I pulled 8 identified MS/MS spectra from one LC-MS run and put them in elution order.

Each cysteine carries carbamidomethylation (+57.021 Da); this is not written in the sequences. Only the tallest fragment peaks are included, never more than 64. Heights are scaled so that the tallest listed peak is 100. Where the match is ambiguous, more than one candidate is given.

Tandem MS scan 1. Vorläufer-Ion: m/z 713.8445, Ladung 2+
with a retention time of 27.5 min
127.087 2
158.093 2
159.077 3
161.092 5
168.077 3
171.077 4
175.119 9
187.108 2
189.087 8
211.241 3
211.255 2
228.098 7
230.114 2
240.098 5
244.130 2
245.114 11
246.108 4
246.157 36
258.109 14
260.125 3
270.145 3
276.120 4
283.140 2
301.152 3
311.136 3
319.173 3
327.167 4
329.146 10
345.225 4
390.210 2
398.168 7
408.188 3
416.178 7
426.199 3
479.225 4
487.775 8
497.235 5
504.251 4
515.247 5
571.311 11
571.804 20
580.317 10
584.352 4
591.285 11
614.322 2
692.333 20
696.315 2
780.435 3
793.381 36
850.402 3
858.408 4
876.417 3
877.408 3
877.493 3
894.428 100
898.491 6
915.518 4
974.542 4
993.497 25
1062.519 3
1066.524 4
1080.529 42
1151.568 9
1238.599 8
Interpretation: TSSASVTTTSNASGR, probability 99%
Explained intensity: 64%
Taxon: Homo sapiens
Residues whose order the peaks leave open: T1-S2, S13-G14
Annotated peaks:
y1-NH3 158.09
internal SA 159.08
a2 161.09
b2-H2O 171.08
y1 175.12
internal SV 187.11
b2 189.09
internal SSA-H2O 228.10
internal SSA 246.11
b3-H2O 258.11
b3 276.12
y3 319.17
b4-H2O 329.15
y4 390.21
b5-H2O 416.18
y5 504.25
b6-H2O 515.25
y6 591.29
y7 692.33
y8 793.38
y9-H2O 876.42
y9-NH3 877.41
y9 894.43
y10 993.50
y11-H2O 1062.52
y11 1080.53
y12 1151.57
y13 1238.60

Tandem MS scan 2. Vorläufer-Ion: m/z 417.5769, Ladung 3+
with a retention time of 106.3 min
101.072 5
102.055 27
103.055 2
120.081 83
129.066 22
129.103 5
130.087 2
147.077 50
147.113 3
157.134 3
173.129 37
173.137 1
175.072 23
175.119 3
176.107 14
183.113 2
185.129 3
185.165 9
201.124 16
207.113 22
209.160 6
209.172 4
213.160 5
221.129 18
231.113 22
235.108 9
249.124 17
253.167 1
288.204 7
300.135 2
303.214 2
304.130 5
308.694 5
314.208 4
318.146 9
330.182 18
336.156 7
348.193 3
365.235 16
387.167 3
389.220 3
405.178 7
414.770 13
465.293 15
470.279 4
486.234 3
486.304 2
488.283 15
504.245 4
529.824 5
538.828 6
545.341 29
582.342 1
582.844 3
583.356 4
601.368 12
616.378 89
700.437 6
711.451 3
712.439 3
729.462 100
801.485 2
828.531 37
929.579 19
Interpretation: SSFTVLAELRK, probability 99%
Explained intensity: 86%
Taxon: Homo sapiens
Residues whose order the peaks leave open: E8-L9
Annotated peaks:
immonium E 102.06
immonium F 120.08
y1-H2O 129.10
y1-NH3 130.09
a2 147.08
y1 147.11
internal LA-CO 157.13
internal TV-CO 173.13
b2 175.07
internal TV-H2O 183.11
internal LA 185.13
internal VL-CO 185.17
internal TV 201.12
internal SF-CO 207.11
internal VL 213.16
internal FT-CO 221.13
internal FT-H2O 231.11
internal SF 235.11
internal FT 249.12
y2 303.21
b3-H2O 304.13
y5 2+ 308.69
internal TVL 314.21
internal SFT-H2O 318.15
internal FTV-H2O 330.18
internal SFT 336.16
internal FTV 348.19
y6 2+ 365.24
b4-H2O 405.18
y7 2+ 414.77
y8 2+ 465.29
b5-H2O 504.25
y9-H2O 2+ 529.82
y9 2+ 538.83
y4 545.34
y10 2+ 582.34
y5 616.38
y6-H2O 711.45
y6-NH3 712.44
y6 729.46
y7 828.53
y8 929.58

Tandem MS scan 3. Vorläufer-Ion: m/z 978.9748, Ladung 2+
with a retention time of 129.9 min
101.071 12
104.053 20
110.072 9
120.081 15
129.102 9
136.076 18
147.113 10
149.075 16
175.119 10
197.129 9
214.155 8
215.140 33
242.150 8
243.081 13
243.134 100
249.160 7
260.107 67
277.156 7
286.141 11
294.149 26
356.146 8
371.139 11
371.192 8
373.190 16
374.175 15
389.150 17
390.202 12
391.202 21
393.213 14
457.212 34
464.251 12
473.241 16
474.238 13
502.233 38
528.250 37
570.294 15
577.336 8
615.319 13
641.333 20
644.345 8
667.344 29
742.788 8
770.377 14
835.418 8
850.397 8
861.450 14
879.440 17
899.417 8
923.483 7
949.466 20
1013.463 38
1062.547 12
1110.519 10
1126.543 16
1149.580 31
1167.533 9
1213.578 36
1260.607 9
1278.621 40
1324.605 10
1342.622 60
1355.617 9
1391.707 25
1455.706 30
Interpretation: LEMQIESLNEELAYM[Oxidation]K, probability 99%
Explained intensity: 75%
Residues whose order the peaks leave open: L1-E2
Annotated peaks:
immonium Q 101.07
immonium M 104.05
y1-H2O 129.10
immonium Y 136.08
y1 147.11
internal QI-CO 214.16
a2 215.14
internal QI 242.15
b2 243.13
internal MQ 260.11
y2 294.15
internal EMQ-H2O 371.14
internal QIE 371.19
internal MQI 373.19
b3 374.18
internal EMQ 389.15
y3-CH4SO 393.21
y3 457.21
y4-CH4SO 464.25
a4 474.24
b4 502.23
y4 528.25
y5-CH4SO 577.34
b5 615.32
y5 641.33
y6 770.38
y7-CH4SO 835.42
y7 899.42
y8-CH4SO 949.47
y8 1013.46
y9-CH4SO 1062.55
y9 1126.54
y10-CH4SO 1149.58
y10 1213.58
y11-CH4SO 1278.62
y11-H2O 1324.61
y11 1342.62
y12-CH4SO 1391.71
y12 1455.71
Probably co-isolated: LEFIVSTGPYPSESAMTK (2+, m/z 978.99): b3 390.20, y8 850.40, y10 1110.52, y11 1167.53, y13 1355.62

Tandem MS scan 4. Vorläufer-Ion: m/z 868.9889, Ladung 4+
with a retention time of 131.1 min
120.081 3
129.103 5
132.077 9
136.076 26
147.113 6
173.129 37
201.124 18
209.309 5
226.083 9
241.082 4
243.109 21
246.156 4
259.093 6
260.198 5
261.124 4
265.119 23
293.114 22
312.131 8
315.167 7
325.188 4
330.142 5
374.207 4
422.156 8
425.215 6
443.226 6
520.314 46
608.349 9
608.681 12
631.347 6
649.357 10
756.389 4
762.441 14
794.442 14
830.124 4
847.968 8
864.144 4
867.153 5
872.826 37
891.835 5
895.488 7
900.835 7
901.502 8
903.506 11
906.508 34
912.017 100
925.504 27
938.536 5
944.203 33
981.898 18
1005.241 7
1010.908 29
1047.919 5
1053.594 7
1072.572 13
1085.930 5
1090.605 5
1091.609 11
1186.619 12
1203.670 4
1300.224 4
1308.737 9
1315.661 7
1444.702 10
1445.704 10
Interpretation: TVNQSLLTPLNLQIDPAIQRVRAEEREQIK, probability 90%
Explained intensity: 56%
Residues whose order the peaks leave open: T1-V2, P9-L10, N11-D15, P16-Q28
Annotated peaks:
y1-H2O 129.10
y1 147.11
a2 173.13
b2 201.12
internal EE-H2O 241.08
internal NQ 243.11
internal EE 259.09
y2 260.20
internal NQS-H2O 312.13
b3 315.17
internal PLN 325.19
internal NQS 330.14
b4-H2O 425.22
b4 443.23
y15 3+ 608.35
y15 3+ iso1 608.68
y22 3+ 872.83
y15-NH3 2+ 903.51
y23 3+ 906.51
y15 2+ 912.02
y24 3+ 944.20
y25 3+ 981.90
y26 3+ 1010.91
y27 3+ 1053.59
y28 3+ 1091.61
y20 2+ 1203.67
y22-NH3 2+ 1300.22
y22 2+ 1308.74

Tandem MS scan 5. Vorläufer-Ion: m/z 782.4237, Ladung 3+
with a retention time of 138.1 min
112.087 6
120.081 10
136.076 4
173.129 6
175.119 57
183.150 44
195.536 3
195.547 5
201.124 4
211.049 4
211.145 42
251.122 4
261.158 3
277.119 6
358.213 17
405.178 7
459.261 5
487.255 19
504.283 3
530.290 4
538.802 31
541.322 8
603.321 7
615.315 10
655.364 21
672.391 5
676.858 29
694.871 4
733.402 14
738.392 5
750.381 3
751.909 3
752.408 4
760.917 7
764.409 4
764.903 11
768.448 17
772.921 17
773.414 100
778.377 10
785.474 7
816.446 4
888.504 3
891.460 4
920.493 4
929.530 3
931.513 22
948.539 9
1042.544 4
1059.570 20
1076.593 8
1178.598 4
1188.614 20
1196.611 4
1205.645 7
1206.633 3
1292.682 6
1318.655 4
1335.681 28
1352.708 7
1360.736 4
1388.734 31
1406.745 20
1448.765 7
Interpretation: [Carbamyl]-VRQNLEPLFEQYINNLRR, probability 90%
Explained intensity: 78%
Residues whose order the peaks leave open: V1-P7, N14-R17
Annotated peaks:
immonium R-NH3 112.09
immonium F 120.08
immonium Y 136.08
y1 175.12
internal PL-CO 183.15
internal PL 211.15
internal LF 261.16
internal FE 277.12
internal PLF 358.21
internal FEQ 405.18
internal EPLF 487.26
y8-NH3 2+ 530.29
y8 2+ 538.80
y4-NH3 541.32
y9 2+ 603.32
internal PLFEQ 615.32
y5-NH3 655.36
y5 672.39
y10 2+ 676.86
y11 2+ 733.40
y6-NH3 768.45
y12-H2O 2+ 772.92
y12-NH3 2+ 773.41
internal PLFEQY 778.38
y6 785.47
y7-NH3 931.51
y7 948.54
y8-NH3 1059.57
y8 1076.59
y9-NH3 1188.61
y9 1205.65
y10-NH3 1335.68
y10 1352.71
y11-NH3 1448.77

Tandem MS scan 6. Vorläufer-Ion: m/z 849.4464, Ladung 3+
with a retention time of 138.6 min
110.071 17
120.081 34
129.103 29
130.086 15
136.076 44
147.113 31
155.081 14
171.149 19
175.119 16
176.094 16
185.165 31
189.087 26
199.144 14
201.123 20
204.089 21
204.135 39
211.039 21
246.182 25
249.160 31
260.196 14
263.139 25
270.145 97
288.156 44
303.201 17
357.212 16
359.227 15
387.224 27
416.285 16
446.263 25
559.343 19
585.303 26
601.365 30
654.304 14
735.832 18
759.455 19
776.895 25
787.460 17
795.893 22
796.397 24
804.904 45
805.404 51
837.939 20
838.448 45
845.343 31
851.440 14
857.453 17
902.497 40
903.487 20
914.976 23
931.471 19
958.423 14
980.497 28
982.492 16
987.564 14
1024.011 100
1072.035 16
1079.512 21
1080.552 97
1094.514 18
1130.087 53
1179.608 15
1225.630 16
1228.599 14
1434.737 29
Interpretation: TSVVLSMDNNRNLDLDSIIAEVK, probability 99%
Explained intensity: 43%
Residues whose order the peaks leave open: T1-S2, D8-D16, S17-I18, A20-E21
Annotated peaks:
y1-H2O 129.10
y1-NH3 130.09
y1 147.11
internal VV-CO 171.15
b2 189.09
internal VV 199.14
internal LS 201.12
y2 246.18
b3-H2O 270.15
b3 288.16
y3-H2O 357.21
a4 359.23
b4 387.22
y4 446.26
y5 559.34
y7 759.46
y16 2+ 914.98
y17 2+ 980.50
y18 2+ 1024.01
y19-NH3 2+ 1072.04
y19 2+ 1080.55
y20 2+ 1130.09

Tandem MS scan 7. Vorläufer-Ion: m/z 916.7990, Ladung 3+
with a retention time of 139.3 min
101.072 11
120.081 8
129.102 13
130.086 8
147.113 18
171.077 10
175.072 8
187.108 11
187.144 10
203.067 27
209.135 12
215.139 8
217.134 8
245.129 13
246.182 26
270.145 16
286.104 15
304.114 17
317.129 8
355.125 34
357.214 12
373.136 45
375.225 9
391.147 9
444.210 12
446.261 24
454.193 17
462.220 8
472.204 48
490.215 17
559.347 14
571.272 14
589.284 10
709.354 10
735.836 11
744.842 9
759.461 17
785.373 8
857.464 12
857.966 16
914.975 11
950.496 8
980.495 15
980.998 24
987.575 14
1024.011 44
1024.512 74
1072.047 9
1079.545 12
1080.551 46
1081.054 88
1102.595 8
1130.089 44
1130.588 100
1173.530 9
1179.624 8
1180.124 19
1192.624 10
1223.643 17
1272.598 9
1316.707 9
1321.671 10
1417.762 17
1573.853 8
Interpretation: SDTSVVLSMDNNRNLDLDSIIAEVK, probability 99%
Explained intensity: 74%
Residues whose order the peaks leave open: S1-D2, N11-L15, L17-D18, S19-I20
Annotated peaks:
y1-H2O 129.10
y1-NH3 130.09
y1 147.11
a2 175.07
internal SV 187.11
b2 203.07
y2 246.18
b3-H2O 286.10
b3 304.11
y3-H2O 357.21
b4-H2O 373.14
y3 375.23
b4 391.15
y4 446.26
a5 462.22
b5-H2O 472.20
b5 490.22
y5 559.35
b6-H2O 571.27
b6 589.28
y7 759.46
y15 2+ 857.46
y15 2+ iso1 857.97
y16 2+ 914.98
y17 2+ 980.50
y17 2+ iso1 981.00
y9 987.58
y18 2+ 1024.01
y18 2+ iso1 1024.51
y19-NH3 2+ 1072.05
y19 2+ 1080.55
y19 2+ iso1 1081.05
y10 1102.60
y20 2+ 1130.09
y20 2+ iso1 1130.59
y21 2+ 1179.62
y21 2+ iso1 1180.12

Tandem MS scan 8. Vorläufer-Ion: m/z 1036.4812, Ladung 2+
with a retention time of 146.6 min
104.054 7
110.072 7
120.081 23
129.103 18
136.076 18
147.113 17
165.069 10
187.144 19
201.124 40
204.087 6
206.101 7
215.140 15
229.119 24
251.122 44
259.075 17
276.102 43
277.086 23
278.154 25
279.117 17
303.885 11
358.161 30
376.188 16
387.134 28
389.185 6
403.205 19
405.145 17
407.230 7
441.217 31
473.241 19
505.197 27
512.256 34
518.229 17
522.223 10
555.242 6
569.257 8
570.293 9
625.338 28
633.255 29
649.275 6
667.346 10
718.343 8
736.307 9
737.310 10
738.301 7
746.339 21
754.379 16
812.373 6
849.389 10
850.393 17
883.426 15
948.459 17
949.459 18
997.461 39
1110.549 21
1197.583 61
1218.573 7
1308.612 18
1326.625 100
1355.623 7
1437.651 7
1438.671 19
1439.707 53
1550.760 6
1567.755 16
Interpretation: DLEM[Oxidation]QIESLNEELAYMK, probability 99%
Explained intensity: 69%
Residues whose order the peaks leave open: D1-L2
Annotated peaks:
immonium M 104.05
y1-H2O 129.10
immonium Y 136.08
y1 147.11
a2 201.12
b2 229.12
internal EM[Oxidation]-H2O 259.08
internal M[Oxidation]Q 276.10
internal EM[Oxidation] 277.09
y2 278.15
b3 358.16
internal EM[Oxidation]Q-H2O 387.13
internal M[Oxidation]QI 389.19
internal EM[Oxidation]Q 405.15
y3 441.22
b4 505.20
y4 512.26
internal LEM[Oxidation]Q 518.23
b5-CH4SO 569.26
y5 625.34
b5 633.26
a6 718.34
b6 746.34
y6 754.38
y14-NH3 2+ 849.39
y7 883.43
y8 997.46
y9 1110.55
y10 1197.58
y11-H2O 1308.61
y11 1326.63
y12 1439.71
y13 1567.76

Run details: Taxon: Homo sapiens. Sample conditions: material: stimulated saliva; extract: LysC and trypsin digest; method: nano-LC C18 reversed phase, Q Exactive HF, top12 DDA HCD. Spectra were acquired by HCD fragmentation.